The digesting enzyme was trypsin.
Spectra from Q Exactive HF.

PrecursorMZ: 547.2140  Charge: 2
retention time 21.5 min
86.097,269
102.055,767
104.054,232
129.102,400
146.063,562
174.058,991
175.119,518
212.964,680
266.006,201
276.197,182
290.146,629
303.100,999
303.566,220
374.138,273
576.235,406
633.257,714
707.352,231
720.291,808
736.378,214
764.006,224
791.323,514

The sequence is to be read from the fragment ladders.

A neutral mass of 1092.413 Da follows from the precursor at m/z 547.2140 with charge 2+.

In the y series, reading runs from the C-terminus and begins at water plus a proton (19.018):
y1 175.119: +156.101 = R
y2 290.146: +115.027 = D
y(n) 576.235: +286.089 = an unresolved gap
y(n) 633.257: +57.022 = G
y(n) 720.291: +87.034 = S
y(n) 791.323: +71.032 = A
From the final y ion to the whole peptide (MH+): 302.10 = a gap consistent with C(+71.04) + Q

The b ions, taken from the N-terminus, build up from a proton (1.007):
b1 174.058: +173.051 = M with the terminal +42.01
b2 303.100: +129.042 = E
b3 374.138: +71.038 = A

That gives (ac)-MEASG[gap 286.089]DR; these steps do not settle the rest.

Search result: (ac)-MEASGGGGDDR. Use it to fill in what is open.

- GGGD: calculated 286.091, observed 286.089
Peptide mass: 1092.414 Da (calculated).

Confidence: very strong
Assigned peaks:
mz,ion
102.055,imm E
104.054,imm M
146.063,a1+
174.058,b1+
175.119,y1+
290.146,y2+
303.100,b2+
374.138,b3+
576.235,y6+
633.257,y7+
720.291,y8+
791.323,y9+